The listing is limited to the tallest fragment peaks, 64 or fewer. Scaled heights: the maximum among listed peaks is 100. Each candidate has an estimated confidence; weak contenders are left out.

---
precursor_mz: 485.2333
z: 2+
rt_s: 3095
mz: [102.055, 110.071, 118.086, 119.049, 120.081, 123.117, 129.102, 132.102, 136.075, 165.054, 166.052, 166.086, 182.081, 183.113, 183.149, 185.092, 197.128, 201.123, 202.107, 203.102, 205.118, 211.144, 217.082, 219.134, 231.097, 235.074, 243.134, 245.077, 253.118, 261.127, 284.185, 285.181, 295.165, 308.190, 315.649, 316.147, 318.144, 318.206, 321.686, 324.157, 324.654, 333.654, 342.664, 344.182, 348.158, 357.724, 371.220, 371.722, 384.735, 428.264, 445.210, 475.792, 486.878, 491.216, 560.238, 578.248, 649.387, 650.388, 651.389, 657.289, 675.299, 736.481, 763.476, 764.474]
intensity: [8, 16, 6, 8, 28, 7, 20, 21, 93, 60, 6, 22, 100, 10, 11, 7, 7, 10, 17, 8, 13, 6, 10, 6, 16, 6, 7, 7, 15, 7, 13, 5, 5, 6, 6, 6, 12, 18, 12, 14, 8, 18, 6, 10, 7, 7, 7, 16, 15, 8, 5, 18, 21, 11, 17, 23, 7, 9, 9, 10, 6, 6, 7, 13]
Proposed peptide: TEIM(ox)SPLY [confident, 99%]
Mass error: -0.5 ppm; Explained intensity: 35%; Cleavages seen: 6 of 7; Observed mass: 968.452 Da
Explained peaks:
182.08  y1
295.17  y2
231.10  b2
344.18  b3
491.22  b4
578.25  b5
675.30  b6
560.24  b5-H2O
657.29  b6-H2O
203.10  a2
348.16  int IM(ox)S
445.21  int IM(ox)SP
102.06  immonium E
136.08  immonium Y

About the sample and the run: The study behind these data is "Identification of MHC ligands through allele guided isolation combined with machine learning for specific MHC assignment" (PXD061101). The material is from Homo sapiens. Conditions of this sample: strain: LP-1; material: cell line MHC class I immunopeptides; extract: sequential acetonitrile elution (mix). Digestion enzyme: none used. Spectra from Q Exactive, fragmentation method HCD.